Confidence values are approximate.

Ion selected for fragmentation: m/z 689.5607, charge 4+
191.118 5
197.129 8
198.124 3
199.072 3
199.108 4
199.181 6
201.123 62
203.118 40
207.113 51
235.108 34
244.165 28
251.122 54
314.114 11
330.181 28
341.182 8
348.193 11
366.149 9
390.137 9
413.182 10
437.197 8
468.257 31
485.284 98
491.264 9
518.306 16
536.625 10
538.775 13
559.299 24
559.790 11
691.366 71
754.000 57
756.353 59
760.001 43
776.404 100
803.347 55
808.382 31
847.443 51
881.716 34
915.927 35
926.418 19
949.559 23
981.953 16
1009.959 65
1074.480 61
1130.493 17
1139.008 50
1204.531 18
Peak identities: 518.306 [y4] | 538.775 [y9²⁺] | 808.382 [y13²⁺] | 915.927 [y15²⁺ +NT] | 1009.959 [y17²⁺ +GM] | 1074.480 [y18²⁺ +E] | 1139.008 [y19²⁺ +E] | 1204.531 [y20²⁺ +M] | 803.347 [y20³⁺] | 201.123 [b2 +IS] | 348.193 [b3 +F] | 1130.493 [y19-NH3²⁺] | 330.181 [b3-H2O] | 366.149 [SFM internal]
Candidate peptides:
1) ISFMEEGMNTHWTDRATDDRNTK: probable
PTMs: none; Mass error: +0.4 ppm; Matched intensity: 33%; Bonds covered: 9 of 22; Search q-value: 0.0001; Order taken from the database: I1-S2, G7-M8, N9-T10, H11-D14, R15-D19, R20-K23

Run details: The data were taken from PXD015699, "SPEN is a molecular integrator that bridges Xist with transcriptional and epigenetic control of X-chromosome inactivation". Derived from Mus musculus. Recorded for this sample: material: nuclear extract; extract: GFP-trap immunoprecipitate. The digesting enzyme was trypsin. Instrument used: Q Exactive HF-X. Fragmentation used: HCD.